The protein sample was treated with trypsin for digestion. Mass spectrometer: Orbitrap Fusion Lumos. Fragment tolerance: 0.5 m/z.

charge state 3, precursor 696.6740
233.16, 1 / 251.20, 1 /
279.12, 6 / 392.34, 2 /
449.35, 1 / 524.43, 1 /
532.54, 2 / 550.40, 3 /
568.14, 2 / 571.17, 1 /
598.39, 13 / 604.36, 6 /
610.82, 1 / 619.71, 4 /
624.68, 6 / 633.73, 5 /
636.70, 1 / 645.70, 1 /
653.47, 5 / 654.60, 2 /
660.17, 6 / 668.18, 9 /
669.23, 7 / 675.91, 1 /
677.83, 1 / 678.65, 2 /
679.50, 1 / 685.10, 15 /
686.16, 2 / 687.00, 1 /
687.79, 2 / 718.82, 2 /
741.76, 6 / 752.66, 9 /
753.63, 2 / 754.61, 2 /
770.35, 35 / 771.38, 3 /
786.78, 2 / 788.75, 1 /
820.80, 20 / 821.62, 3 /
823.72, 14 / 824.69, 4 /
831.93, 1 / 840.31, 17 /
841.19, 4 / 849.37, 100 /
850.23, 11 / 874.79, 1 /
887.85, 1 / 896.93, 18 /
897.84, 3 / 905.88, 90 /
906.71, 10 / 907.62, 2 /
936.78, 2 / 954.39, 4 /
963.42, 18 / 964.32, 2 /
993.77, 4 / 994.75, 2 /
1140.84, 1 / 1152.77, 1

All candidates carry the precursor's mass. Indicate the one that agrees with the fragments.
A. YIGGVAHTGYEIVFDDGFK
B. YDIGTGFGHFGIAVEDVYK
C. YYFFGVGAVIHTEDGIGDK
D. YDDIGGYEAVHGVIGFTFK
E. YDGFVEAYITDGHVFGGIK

Choose B, YDIGTGFGHFGIAVEDVYK.

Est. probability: 99%
Labelled peaks: 279.12: b(2), 392.34: b(3), 532.54: b(5)-18, 550.40: b(5), 598.39: y(17)-18^3, 604.36: y(17)^3, 624.68: b(12)-18^2, 633.73: b(12)^2, 653.47: y(5), 654.60: y(5) isotope, 668.18: y(12)^2, 741.76: y(13)^2, 752.66: y(6), 753.63: y(6) isotope, 770.35: y(14)^2, 820.80: y(15)^2, 823.72: y(7), 824.69: y(7) isotope, 840.31: y(16)-18^2 or b(16)^2, 849.37: y(16)^2, 896.93: y(17)-18^2, 905.88: y(17)^2, 963.42: y(18)^2, 993.77: y(9), 994.75: y(9) isotope